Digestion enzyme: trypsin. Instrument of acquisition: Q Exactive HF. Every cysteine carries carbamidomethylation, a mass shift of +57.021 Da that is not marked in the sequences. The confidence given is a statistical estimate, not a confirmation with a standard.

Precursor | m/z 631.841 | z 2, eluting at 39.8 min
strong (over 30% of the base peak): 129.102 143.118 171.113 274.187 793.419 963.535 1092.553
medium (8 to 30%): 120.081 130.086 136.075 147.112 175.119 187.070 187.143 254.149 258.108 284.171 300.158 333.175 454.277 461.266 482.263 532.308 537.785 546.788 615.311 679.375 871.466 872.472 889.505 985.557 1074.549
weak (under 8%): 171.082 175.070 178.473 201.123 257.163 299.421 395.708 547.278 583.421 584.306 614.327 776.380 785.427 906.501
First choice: GLEGLNFAKGEK (99%)
PTMs: none | Explained intensity: 58% | Cleavages seen: 9 of 11 | Measured neutral mass: 1261.667 Da
Fragment ions:
m/z 147.112: y1
m/z 333.175: y3
m/z 461.266: y4
m/z 532.308: y5
m/z 679.375: y6
m/z 793.419: y7
m/z 906.501: y8
m/z 963.535: y9
m/z 482.263: y9++
m/z 1092.553: y10
m/z 546.788: y10++
m/z 171.113: b2
m/z 300.158: b3
m/z 584.306: b6
m/z 129.102: y1-H2O
m/z 130.086: y1-NH3
m/z 776.380: y7-NH3
m/z 1074.549: y10-H2O
m/z 537.785: y10-H2O++
m/z 143.118: a2
m/z 187.070: EG internal
m/z 120.081: immonium F